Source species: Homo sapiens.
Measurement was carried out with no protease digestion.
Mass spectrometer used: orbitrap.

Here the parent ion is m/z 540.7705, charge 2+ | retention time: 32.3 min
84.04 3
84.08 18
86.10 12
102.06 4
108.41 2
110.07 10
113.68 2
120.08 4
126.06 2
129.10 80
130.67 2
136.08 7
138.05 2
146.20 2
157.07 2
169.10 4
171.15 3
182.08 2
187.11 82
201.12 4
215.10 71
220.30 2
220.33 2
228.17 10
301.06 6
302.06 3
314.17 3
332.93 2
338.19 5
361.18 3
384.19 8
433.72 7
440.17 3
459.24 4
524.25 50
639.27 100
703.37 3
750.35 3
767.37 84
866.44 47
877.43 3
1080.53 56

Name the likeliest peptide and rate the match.
DVVKDGERY [very high]

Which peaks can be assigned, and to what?
84.04 = immonium E-H2O; 84.08 = immonium K-NH3; 102.06 = immonium E; 136.08 = immonium Y; 182.08 = y(1); 187.11 = a(2); 215.10 = b(2); 228.17 = int VK; 314.17 = b(3); 338.19 = y(2); 384.19 = y(6)++; 433.72 = y(7)++; 524.25 = y(4); 639.27 = y(5); 767.37 = y(6); 866.44 = y(7); 1080.53 = precursor

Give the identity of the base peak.
Ion y(5) is the peak at m/z 639.27: the last 5 residues (DGERY), charge 1+.